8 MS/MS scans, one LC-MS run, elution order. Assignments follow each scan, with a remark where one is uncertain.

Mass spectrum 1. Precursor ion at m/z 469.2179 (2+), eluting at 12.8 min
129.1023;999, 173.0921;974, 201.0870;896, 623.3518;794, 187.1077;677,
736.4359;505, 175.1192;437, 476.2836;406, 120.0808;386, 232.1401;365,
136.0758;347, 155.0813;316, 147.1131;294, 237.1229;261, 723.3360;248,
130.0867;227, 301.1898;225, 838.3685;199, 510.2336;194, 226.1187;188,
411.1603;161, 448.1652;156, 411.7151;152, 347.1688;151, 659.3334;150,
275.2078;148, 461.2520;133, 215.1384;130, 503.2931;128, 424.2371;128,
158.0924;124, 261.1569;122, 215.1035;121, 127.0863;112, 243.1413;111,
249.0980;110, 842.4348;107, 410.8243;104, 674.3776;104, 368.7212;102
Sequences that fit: {"DVLDSM[Oxidation]NK": "90%"}
Modifications: oxidation on M6
Molecular formula: C37H64N10O16S
Calculated monoisotopic mass: 936.4222 Da
Precursor neutral mass: 936.421 Da
Peaks accounted for: 147.1131 is y1 +K, 261.1569 is y2 +N, 723.3360 is y6, 215.1035 is b2 +DV, 129.1023 is y1-H2O, 130.0867 is y1-NH3, 659.3334 is y6-CH4SO, 187.1077 is a2

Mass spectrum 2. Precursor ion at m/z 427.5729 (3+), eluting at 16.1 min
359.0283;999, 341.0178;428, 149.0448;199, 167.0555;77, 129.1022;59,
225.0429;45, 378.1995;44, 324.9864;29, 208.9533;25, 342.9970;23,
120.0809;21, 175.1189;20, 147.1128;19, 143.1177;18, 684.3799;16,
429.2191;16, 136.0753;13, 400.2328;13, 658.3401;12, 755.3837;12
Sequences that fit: {"M[Oxidation]PIAIHTEKPK": "60%"}
Precursor neutral mass: 1279.697 Da
Peaks accounted for: 147.1128 is y1 +K, 429.2191 is b4, 129.1022 is y1-H2O

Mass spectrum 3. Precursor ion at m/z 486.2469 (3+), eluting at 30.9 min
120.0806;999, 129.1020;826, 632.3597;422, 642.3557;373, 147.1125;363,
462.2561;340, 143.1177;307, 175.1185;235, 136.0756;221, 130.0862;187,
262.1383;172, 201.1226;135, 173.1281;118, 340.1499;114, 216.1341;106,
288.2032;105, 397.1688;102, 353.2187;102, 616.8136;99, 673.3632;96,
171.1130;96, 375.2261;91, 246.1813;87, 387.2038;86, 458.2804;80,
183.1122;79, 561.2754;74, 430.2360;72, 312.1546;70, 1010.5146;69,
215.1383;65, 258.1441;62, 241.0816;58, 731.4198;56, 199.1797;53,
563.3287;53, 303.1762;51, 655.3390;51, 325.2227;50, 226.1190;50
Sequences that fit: {"FGIETENKYEVK": "90%"}
Modifications: none
Molecular formula: C66H101N15O22
Calculated monoisotopic mass: 1455.7246 Da
Precursor neutral mass: 1455.719 Da
Peaks accounted for: 147.1125 is y1 +K, 246.1813 is y2 +V, 375.2261 is y3 +E, 1010.5146 is y8, 655.3390 is y11^2+ +GIE, 129.1020 is y1-H2O, 130.0862 is y1-NH3, 561.2754 is y9-H2O^2+, 120.0806 is Imm-F, 136.0756 is Imm-Y

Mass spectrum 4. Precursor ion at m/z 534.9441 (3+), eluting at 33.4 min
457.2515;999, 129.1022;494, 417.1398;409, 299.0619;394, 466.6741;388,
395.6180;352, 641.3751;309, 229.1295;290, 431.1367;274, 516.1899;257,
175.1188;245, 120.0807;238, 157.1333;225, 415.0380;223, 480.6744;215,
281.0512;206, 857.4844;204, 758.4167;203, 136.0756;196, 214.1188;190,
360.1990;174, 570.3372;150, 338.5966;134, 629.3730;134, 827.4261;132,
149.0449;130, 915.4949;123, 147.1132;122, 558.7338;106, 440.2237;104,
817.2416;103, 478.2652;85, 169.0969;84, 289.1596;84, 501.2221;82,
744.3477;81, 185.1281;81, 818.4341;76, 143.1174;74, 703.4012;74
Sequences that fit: {"M[Oxidation]GLQELPDGTEIKR": "90%"}
Modifications: oxidation on M1
Molecular formula: C67H115N19O24S
Calculated monoisotopic mass: 1601.8083 Da
Precursor neutral mass: 1601.810 Da
Peaks accounted for: 175.1188 is y1 +R, 703.4012 is y6, 818.4341 is y7 +D, 915.4949 is y8 +P, 629.3730 is y5-NH3

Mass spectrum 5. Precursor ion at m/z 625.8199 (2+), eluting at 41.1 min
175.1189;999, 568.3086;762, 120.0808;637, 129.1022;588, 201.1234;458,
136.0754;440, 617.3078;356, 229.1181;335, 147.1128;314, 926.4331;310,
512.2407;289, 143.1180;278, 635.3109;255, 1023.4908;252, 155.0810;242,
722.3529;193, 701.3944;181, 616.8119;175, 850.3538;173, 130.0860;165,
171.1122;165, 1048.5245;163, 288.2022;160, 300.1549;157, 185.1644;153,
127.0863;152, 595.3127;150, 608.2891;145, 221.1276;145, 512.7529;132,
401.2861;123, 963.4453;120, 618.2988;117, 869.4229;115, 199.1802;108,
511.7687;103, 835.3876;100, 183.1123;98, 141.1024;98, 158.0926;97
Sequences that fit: {"IGEYEEELLR": "90%"}
Modifications: none
Molecular formula: C55H87N13O20
Calculated monoisotopic mass: 1249.6190 Da
Precursor neutral mass: 1249.625 Da
Peaks accounted for: 175.1189 is y1 +R, 288.2022 is y2 +L, 401.2861 is y3 +L, 171.1122 is b2 +IG, 300.1549 is b3 +E, 158.0926 is y1-NH3, 143.1180 is a2, 616.8119 is precursor-H2O^2+, 617.3078 is precursor-NH3^2+, 136.0754 is Imm-Y

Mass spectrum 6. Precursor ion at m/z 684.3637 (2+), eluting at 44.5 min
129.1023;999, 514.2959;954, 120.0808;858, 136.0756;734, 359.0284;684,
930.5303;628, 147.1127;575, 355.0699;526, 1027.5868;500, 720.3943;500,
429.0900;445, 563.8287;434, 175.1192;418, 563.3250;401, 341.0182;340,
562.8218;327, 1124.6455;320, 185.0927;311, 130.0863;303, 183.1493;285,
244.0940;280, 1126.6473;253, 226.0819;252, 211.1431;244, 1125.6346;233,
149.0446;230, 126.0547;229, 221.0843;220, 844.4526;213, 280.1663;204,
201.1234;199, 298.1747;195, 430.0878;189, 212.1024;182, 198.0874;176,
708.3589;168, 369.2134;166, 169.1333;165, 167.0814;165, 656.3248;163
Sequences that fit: {"QDPPPLPYLAEK": "90%"}
Modifications: none
Molecular formula: C64H98N14O19
Calculated monoisotopic mass: 1366.7133 Da
Precursor neutral mass: 1366.713 Da
Peaks accounted for: 147.1127 is y1 +K, 720.3943 is y6, 930.5303 is y8 +PL, 1027.5868 is y9 +P, 514.2959 is y9^2+, 1124.6455 is y10 +P, 562.8218 is y10^2+, 244.0940 is b2 +QD, 129.1023 is y1-H2O, 130.0863 is y1-NH3, 226.0819 is b2-H2O, 136.0756 is Imm-Y, 563.3250 is y10^2+ isotope, 563.8287 is y10^2+ 2nd isotope

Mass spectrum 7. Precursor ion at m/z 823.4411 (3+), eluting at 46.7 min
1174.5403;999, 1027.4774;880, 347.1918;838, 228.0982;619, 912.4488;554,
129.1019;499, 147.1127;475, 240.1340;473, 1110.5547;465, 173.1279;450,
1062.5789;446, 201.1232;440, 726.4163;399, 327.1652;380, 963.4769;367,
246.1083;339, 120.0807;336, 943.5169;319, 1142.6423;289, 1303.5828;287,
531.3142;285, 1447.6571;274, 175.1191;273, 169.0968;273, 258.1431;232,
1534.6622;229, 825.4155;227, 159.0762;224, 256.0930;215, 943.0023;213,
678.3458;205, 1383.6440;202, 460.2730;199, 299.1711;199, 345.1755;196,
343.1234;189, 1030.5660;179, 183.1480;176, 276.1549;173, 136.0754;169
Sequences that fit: {"SASVPAAPAM[Oxidation]EGLKPAISLSENALK": "90%"}
Modifications: oxidation on M10
Molecular formula: C107H182N28O36S
Calculated monoisotopic mass: 2467.2992 Da
Precursor neutral mass: 2467.301 Da
Peaks accounted for: 147.1127 is y1 +K, 1142.6423 is y11, 943.0023 is y18^2+, 1062.5789 is y21^2+ +PAA, 159.0762 is b2 +SA, 246.1083 is b3 +S, 345.1755 is b4 +V, 129.1019 is y1-H2O, 1030.5660 is y21-CH4SO^2+, 228.0982 is b3-H2O, 327.1652 is b4-H2O, 240.1340 is internal PAA, 299.1711 is internal NAL
Looks chimeric with: LSGSEFDSFM[Oxidation]AIAEK, charge 2, m/z 824.38; its peaks: 201.1232 is b2, 258.1431 is b3, 276.1549 is y2, 347.1918 is y3, 460.2730 is y4, 531.3142 is y5, 678.3458 is y6, 825.4155 is y7, 912.4488 is y8, 1027.4774 is y9, 1174.5403 is y10, 1303.5828 is y11, 1534.6622 is y14

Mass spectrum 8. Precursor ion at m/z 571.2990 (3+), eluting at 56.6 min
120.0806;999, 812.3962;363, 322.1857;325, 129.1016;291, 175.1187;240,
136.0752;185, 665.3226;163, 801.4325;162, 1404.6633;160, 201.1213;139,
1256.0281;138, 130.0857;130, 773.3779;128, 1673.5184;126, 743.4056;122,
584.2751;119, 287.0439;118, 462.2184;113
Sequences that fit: {"KPPSPFFVFLDDFR": "90%"}
Modifications: none
Molecular formula: C85H118N18O20
Calculated monoisotopic mass: 1710.8770 Da
Precursor neutral mass: 1710.875 Da
Peaks accounted for: 175.1187 is y1 +R, 322.1857 is y2 +F, 665.3226 is y5 +LDD, 812.3962 is y6 +F, 801.4325 is b7, 120.0806 is Imm-F

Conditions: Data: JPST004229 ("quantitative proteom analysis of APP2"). Source species: Arabidopsis thaliana. The study examines how Rubisco large subunit (RbcL) in Arabidopsis is processed at its N-terminus by chloroplast aminopeptidases (MetAP1C, AMPP2) and the acetyltransferase GNAT7. It asks how disrupting this pathway affects Rubisco assembly, stimulation and stability. This dataset is a quantitative proteome analysis related to AMPP2. The proteins were cleaved with trypsin. How were the spectra acquired? On Orbitrap Exploris 480, using HCD.